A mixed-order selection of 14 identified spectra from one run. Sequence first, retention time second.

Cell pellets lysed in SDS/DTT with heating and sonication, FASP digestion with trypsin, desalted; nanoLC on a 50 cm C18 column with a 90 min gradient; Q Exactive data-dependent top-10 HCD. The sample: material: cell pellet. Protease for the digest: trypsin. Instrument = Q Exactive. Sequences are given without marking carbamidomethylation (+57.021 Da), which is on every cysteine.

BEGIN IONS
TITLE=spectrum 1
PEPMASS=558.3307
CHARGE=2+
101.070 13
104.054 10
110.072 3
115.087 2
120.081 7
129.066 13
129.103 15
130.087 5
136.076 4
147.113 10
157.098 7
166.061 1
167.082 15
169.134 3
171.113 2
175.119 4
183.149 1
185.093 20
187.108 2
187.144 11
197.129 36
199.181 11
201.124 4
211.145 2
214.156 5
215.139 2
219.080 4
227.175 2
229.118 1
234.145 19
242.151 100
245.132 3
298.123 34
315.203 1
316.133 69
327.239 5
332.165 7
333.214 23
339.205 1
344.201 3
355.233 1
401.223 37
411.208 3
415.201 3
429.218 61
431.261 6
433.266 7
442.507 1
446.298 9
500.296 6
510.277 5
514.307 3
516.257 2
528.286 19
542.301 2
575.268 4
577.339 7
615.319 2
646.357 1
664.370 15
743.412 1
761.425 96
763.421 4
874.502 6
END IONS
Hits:
#1 GALLPSMIVSK - almost certain, 99%
Peak labels:
b3	242.151
y7	761.425
PSM internal	316.133
LPSM internal	429.218
PSM-H2O internal	298.123
y3	333.214
PS internal	185.093
y2	234.145
PSMIV internal	528.286
y1-H2O	129.103
y6	664.370
PS-H2O internal	167.082
a2	101.070
b2	129.066
LL-CO internal	199.181
y1	147.113
Imm-M	104.054
y4	446.298
y5	577.339
PS-CO internal	157.098
SMI internal	332.165
y8	874.502
y1-NH3	130.087
a4	327.239
a3	214.156
SM internal	219.080
MI internal	245.132
MIV internal	344.201
VS internal	187.108
PSMIVS internal	615.319
LP internal	211.145
LL internal	227.175
b4	355.233
y7-H2O	743.412
y3-H2O	315.203
LP-CO internal	183.149
y6-H2O	646.357
Recorded at 53.8 min

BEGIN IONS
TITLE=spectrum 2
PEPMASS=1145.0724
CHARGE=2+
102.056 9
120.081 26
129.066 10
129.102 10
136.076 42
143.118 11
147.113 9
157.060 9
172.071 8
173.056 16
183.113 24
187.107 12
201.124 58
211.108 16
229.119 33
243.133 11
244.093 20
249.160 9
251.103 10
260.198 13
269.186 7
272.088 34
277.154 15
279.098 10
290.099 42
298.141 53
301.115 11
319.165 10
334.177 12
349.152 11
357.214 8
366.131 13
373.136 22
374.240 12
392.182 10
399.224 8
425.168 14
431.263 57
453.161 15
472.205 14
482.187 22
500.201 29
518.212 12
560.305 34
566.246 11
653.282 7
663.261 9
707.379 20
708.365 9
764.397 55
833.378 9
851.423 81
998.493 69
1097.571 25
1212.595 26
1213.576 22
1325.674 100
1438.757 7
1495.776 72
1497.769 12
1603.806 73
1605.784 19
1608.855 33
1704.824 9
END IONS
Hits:
#1 EVSSDYLGILDVFSGFEGNLK - almost certain, 99%
Peak labels:
y12	1325.674
y8	851.423
y14	1495.776
y9	998.493
a2	201.124
y4	431.263
y7	764.397
b3-H2O	298.141
SSD internal	290.099
Imm-Y	136.076
SSD-H2O internal	272.088
y5	560.305
y15	1608.855
b2	229.119
b5-H2O	500.201
Imm-F	120.081
y11	1212.595
y10	1097.571
y6	707.379
b2-H2O	211.108
YL internal	277.154
SSDY internal	453.161
SDY internal	366.131
y2	260.198
VS internal	187.107
b5	518.212
y3	374.240
YLG internal	334.177
EGN internal	301.115
DY-CO internal	251.103
DY internal	279.098
y1-H2O	129.102
DYL internal	392.182
y1	147.113
YL-CO internal	249.160
b6-H2O	663.261
a1	102.056
b8-H2O	833.378
GN internal	172.071
y3-NH3	357.214
GILD internal	399.224
y13	1438.757
Recorded at 90.9 min

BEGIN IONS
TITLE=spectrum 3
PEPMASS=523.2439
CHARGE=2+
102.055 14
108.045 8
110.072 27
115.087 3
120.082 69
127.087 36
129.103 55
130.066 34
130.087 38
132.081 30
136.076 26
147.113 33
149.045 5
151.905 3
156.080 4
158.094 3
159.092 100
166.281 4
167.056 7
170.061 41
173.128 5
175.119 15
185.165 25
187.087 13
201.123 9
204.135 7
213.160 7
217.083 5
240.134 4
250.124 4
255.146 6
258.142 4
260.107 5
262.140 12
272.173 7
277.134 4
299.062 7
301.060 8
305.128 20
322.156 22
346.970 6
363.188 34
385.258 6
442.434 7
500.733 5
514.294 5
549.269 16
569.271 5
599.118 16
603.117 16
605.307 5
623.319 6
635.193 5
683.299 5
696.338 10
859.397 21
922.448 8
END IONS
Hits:
#1 WYFWTDK - almost certain, 99%
Peak labels:
Imm-W	159.092
Imm-F	120.082
y1-H2O	129.103
y1-NH3	130.087
y3	363.188
y1	147.113
Imm-Y	136.076
a2	322.156
y6	859.397
y4	549.269
y2	262.140
y5	696.338
TD internal	217.083
b4	683.299
Recorded at 62.0 min

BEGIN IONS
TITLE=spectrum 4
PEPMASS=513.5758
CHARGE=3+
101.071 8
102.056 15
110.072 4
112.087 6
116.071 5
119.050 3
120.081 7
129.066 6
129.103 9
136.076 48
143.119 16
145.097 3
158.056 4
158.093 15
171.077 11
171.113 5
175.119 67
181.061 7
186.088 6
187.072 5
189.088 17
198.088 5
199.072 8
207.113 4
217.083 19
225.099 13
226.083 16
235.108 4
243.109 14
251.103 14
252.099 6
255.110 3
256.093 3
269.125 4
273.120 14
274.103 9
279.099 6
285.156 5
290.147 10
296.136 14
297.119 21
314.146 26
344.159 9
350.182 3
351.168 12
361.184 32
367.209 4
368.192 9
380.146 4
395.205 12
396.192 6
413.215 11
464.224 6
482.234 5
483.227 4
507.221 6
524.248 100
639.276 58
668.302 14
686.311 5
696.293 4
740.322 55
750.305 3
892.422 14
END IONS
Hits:
#1 QNAVSEGLTDYADR - almost certain, 99%
Peak labels:
y4	524.248
y1	175.119
y5	639.276
y6	740.322
Imm-Y	136.076
y3	361.184
b3	314.146
b3-NH3	297.119
SE internal	217.083
SE-CO internal	189.088
b2-NH3	226.083
AV-CO internal	143.119
y1-NH3	158.093
Imm-E	102.056
y8-H2O	892.422
b3-H2O	296.136
DY-CO internal	251.103
b2	243.109
b7-H2O	668.302
y2-NH3	273.120
b2-H2O	225.099
b4-H2O	395.205
b4	413.215
y2	290.147
y3-NH3	344.159
SEG internal	274.103
SE-H2O internal	199.072
a1	101.071
DY internal	279.099
Imm-R-NH3	112.087
y4-NH3	507.221
b4-NH3	396.192
NA internal	186.088
b7	686.311
AV internal	171.113
b5-H2O	482.234
EG internal	187.072
NAV internal	285.156
YA-CO internal	207.113
TDY internal	380.146
YA internal	235.108
SEG-H2O internal	256.093
Recorded at 42.3 min

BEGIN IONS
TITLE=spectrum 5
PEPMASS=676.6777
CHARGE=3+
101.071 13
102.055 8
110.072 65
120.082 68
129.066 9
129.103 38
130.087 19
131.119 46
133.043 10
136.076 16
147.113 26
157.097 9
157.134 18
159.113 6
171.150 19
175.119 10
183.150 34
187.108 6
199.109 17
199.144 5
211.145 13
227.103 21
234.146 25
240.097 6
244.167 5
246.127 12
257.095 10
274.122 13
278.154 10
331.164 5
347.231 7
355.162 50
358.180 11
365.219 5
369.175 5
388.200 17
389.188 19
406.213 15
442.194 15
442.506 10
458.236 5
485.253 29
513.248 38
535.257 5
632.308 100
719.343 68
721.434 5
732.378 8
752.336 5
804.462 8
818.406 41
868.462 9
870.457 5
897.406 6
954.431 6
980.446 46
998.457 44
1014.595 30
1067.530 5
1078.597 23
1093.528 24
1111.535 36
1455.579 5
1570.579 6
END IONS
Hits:
#1 IDFHPETGTLVVSPEQMK - almost certain, 99%
Peak labels:
y5	632.308
y6	719.343
Imm-F	120.082
Imm-H	110.072
PEQ internal	355.162
b9-H2O	980.446
b9	998.457
y7	818.406
b4	513.248
y1-H2O	129.103
b10	1111.535
a4	485.253
y1	147.113
b10-H2O	1093.528
PE internal	227.103
VV-CO internal	171.150
y1-NH3	130.087
y3-NH3	389.188
y3-H2O	388.200
PE-CO internal	199.109
y3	406.213
SPEQ internal	442.194
Imm-Q	101.071
b3-H2O	358.180
y2	278.154
Imm-E	102.055
VS-CO internal	159.113
b8	897.406
VS internal	187.108
y4	535.257
VV internal	199.144
Recorded at 53.3 min

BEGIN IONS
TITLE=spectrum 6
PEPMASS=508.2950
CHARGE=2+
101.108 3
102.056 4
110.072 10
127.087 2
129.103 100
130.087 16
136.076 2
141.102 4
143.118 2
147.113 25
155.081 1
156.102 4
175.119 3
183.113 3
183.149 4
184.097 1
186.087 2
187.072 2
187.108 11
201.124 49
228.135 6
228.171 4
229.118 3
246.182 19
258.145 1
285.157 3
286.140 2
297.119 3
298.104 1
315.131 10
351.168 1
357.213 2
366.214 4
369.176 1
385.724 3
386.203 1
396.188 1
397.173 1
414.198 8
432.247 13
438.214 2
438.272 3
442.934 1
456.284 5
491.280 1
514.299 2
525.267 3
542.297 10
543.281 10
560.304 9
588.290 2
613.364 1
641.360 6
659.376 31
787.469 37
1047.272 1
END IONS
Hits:
#1 DIKVQGEVK - almost certain, 99%
Peak labels:
y1-H2O	129.103
a2	201.124
y7	787.469
y6	659.376
y1	147.113
y2	246.182
y1-NH3	130.087
y4	432.247
y5-NH3	543.281
y5-H2O	542.297
QGE internal	315.131
y5	560.304
VQGE internal	414.198
VQ internal	228.135
b6	641.360
b4	456.284
Imm-E	102.056
y2-H2O	228.171
VQG internal	285.157
b2	229.118
b4-H2O	438.272
QGE-H2O internal	297.119
y7-NH3 2+	385.724
Imm-K	101.108
QG internal	186.087
GEV internal	286.140
GE internal	187.072
b3	357.213
a6	613.364
Recorded at 23.0 min

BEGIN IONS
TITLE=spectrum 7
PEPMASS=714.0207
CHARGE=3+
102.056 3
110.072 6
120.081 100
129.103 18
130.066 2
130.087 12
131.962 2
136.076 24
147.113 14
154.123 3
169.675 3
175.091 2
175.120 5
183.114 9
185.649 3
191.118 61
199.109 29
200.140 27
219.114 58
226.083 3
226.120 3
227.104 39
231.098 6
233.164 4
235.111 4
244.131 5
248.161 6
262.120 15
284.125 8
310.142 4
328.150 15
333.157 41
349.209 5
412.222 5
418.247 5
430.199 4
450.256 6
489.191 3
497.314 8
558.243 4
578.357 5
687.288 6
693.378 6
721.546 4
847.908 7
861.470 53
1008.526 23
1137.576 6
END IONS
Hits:
#1 AFNIPETTEEFPADKTTTK - almost certain, 99%
Peak labels:
Imm-F	120.081
a2	191.118
b2	219.114
y8	861.470
b3	333.157
PE internal	227.104
PE-CO internal	199.109
y9	1008.526
y1-H2O	129.103
FN internal	262.120
PET internal	328.150
y1	147.113
y1-NH3	130.087
PAD internal	284.125
y15 2+	847.908
y4	450.256
ET internal	231.098
PETTEE internal	687.288
y2	248.161
y6	693.378
y10	1137.576
y3	349.209
y5	578.357
PADK internal	412.222
DK internal	244.131
PETTE internal	558.243
PET-H2O internal	310.142
Imm-E	102.056
Recorded at 47.5 min

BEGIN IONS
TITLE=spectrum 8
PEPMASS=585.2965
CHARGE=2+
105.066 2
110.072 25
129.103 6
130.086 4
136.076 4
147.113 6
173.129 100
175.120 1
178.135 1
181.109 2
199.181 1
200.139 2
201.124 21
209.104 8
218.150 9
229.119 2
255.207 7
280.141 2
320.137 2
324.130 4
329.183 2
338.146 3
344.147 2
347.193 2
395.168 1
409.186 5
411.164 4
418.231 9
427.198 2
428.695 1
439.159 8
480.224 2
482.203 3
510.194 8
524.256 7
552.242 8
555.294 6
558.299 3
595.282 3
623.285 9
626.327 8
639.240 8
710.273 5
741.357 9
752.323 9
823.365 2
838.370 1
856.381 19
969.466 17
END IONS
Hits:
#1 SIIDDAHAEAK - almost certain, 99%
Peak labels:
a2	173.129
Imm-H	110.072
b2	201.124
y8	856.381
y9	969.466
y4	418.231
y2	218.150
y7	741.357
AH internal	209.104
y6	626.327
DDAH internal	439.159
y5	555.294
y1-H2O	129.103
y1	147.113
AHAE internal	409.186
DAH internal	324.130
y1-NH3	130.086
HAE internal	338.146
y3-H2O	329.183
HAE-H2O internal	320.137
IDD internal	344.147
y3	347.193
AH-CO internal	181.109
AHA internal	280.141
ID internal	229.119
y2-H2O	200.139
y8 2+	428.695
DAHA internal	395.168
y8-H2O	838.370
Recorded at 29.1 min

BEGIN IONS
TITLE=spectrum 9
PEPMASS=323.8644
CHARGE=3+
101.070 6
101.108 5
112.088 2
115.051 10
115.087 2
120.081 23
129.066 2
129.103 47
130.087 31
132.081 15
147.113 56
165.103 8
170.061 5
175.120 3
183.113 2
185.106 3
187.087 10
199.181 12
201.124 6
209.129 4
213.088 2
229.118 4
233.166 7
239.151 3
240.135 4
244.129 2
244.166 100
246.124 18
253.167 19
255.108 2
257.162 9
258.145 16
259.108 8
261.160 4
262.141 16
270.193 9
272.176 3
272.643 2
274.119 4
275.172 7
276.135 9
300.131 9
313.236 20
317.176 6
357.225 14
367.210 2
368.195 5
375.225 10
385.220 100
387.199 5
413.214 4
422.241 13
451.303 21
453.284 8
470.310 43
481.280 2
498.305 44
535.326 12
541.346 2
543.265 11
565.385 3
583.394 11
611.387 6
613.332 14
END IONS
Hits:
#1 IRDLLDPK - almost certain, 99%
Peak labels:
y2	244.166
b3	385.220
y1	147.113
y1-H2O	129.103
b4	498.305
a4	470.310
y1-NH3	130.087
b2-NH3	253.167
a3	357.225
a5	583.394
b2	270.193
DL-CO internal	201.124
b5	611.387
b3-NH3	368.195
Imm-K	101.108
DL internal	229.118
b4-NH3	481.280
b3-H2O	367.210
DP internal	213.088
Imm-R-NH3	112.088
Recorded at 33.3 min

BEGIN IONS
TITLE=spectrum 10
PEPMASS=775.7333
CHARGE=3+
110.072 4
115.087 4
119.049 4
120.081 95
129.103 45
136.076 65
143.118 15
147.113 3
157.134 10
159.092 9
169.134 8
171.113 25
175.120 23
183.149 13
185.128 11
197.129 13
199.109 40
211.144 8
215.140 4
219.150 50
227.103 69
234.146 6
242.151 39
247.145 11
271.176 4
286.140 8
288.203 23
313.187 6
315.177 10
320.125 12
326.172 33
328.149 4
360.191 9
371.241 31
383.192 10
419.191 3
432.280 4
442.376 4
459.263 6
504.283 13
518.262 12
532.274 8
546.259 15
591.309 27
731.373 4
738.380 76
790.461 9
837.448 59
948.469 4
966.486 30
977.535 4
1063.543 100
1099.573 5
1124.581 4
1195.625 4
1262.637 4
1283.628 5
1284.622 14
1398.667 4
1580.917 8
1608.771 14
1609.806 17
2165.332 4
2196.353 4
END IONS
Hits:
#1 VFDGLGKPIDGYPEVFSSELR - almost certain, 99%
Peak labels:
y9	1063.543
Imm-F	120.081
y6	738.380
PE internal	227.103
Imm-Y	136.076
y7	837.448
a2	219.150
PE-CO internal	199.109
PID internal	326.172
y8	966.486
y5	591.309
GL internal	171.113
y2	288.203
y1	175.120
PIDGY internal	546.259
GL-CO internal	143.118
y14	1608.771
PI-CO internal	183.149
y4	504.283
FDG internal	320.125
b2	247.145
PIDG internal	383.192
PI internal	211.144
DGL internal	286.140
b5	532.274
b11	1099.573
y11	1283.628
y8-H2O	948.469
y2-NH3	271.176
y12	1398.667
b12	1262.637
b4	419.191
Recorded at 65.0 min

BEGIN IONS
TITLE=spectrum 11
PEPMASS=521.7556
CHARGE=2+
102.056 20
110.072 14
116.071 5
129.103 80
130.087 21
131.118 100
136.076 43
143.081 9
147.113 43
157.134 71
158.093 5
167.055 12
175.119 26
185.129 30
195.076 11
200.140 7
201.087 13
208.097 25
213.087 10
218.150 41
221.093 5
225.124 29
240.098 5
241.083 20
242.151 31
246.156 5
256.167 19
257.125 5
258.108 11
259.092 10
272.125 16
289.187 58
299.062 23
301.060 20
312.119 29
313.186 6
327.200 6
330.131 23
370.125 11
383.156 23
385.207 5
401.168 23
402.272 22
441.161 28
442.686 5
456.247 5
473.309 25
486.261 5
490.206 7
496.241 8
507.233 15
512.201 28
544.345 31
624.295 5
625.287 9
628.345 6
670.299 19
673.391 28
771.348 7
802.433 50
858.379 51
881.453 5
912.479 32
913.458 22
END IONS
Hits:
#1 ALSTYNSMR - almost certain, 99%
Peak labels:
a2	157.134
y7	858.379
Imm-Y	136.076
b2	185.129
y1	175.119
y5	670.299
y4	507.233
y6	771.348
y4-NH3	490.206
y1-NH3	158.093
Recorded at 28.6 min

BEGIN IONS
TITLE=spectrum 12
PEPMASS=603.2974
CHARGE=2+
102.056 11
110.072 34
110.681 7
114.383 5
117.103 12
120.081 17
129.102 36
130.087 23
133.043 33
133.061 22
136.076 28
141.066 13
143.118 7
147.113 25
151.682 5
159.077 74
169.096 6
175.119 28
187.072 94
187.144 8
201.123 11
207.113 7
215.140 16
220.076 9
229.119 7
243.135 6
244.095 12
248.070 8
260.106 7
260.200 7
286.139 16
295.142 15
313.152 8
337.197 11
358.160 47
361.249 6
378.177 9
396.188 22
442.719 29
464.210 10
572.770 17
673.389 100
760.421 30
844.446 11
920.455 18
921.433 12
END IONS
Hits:
#1 DAVCSPGGTTIK - almost certain, 99%
Peak labels:
y7	673.389
b2	187.072
a2	159.077
y1-H2O	129.102
Imm-C(cam)	133.043
y8	760.421
y1	147.113
y1-NH3	130.087
y9	920.455
b3	286.139
TI internal	215.140
y7 2+	337.197
CS-CO internal	220.076
PGGT internal	313.152
CS internal	248.070
TI-CO internal	187.144
y2	260.200
VC internal	260.106
y3	361.249
Recorded at 28.7 min

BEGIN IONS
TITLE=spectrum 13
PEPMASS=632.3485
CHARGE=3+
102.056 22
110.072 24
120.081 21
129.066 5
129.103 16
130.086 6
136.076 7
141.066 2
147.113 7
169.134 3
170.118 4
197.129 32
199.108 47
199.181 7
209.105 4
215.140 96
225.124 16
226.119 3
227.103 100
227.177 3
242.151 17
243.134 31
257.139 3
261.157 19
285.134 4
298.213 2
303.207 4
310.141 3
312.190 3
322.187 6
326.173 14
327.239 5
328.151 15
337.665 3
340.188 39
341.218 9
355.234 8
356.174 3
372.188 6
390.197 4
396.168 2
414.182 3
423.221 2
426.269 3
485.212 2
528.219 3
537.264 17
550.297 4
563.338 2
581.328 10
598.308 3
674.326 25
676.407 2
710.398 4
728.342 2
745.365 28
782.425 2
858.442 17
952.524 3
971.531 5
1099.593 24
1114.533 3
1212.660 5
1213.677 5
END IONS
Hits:
#1 ELTPEILGALLAHFENK - almost certain, 99%
Peak labels:
PE internal	227.103
a2	215.140
TP internal	199.108
PEI internal	340.188
b2	243.134
y6	745.365
y5	674.326
y10	1099.593
Imm-H	110.072
a1	102.056
Imm-F	120.081
y2	261.157
LGA internal	242.151
y4	537.264
y7	858.442
y1-H2O	129.103
b2-H2O	225.124
TPE internal	328.151
b3-H2O	326.173
PEILGA internal	581.328
ILGA internal	355.234
y1	147.113
IL-CO internal	199.181
y1-NH3	130.086
LAH internal	322.187
y3-H2O	372.188
y8	971.531
GA internal	129.066
y11	1212.660
y10 2+	550.297
AH internal	209.105
y3	390.197
HF internal	285.134
AHF internal	356.174
HF-CO internal	257.139
IL internal	227.177
HFEN internal	528.219
TPE-H2O internal	310.141
y5 2+	337.665
LTP internal	312.190
y6-NH3	728.342
AHFE internal	485.212
ALL internal	298.213
b4-H2O	423.221
Recorded at 82.7 min

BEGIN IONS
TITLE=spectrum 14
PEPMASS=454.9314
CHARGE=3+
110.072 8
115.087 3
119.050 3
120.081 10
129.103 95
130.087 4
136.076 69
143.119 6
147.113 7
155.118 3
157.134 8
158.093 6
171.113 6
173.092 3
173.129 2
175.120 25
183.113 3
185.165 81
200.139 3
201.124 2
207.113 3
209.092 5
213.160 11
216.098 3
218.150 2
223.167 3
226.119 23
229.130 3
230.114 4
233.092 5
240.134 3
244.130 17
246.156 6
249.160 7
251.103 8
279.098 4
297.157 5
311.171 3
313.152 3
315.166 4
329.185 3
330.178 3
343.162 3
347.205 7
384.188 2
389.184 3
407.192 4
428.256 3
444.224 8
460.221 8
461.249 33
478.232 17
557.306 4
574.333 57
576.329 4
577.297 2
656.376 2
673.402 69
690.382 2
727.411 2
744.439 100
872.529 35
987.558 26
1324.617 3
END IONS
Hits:
#1 VIYDKAVLNTAR - almost certain, 99%
Peak labels:
y7	744.439
a2	185.165
Imm-Y	136.076
y6	673.402
y5	574.333
y8	872.529
y4	461.249
y9	987.558
y1	175.120
DK internal	244.130
YDKA internal	478.232
b2	213.160
YD-CO internal	251.103
y4-NH3	444.224
y3	347.205
y1-NH3	158.093
AV-CO internal	143.119
AV internal	171.113
y2	246.156
y5-NH3	557.306
YD internal	279.098
DKA internal	315.166
YDK internal	407.192
y2-NH3	229.130
y8-NH3 2+	428.256
NT internal	216.098
y3-NH3	330.178
TA internal	173.092
LNT internal	329.185
KA internal	200.139
LNT-H2O internal	311.171
y7-NH3	727.411
y6-NH3	656.376
b6	690.382
Recorded at 34.7 min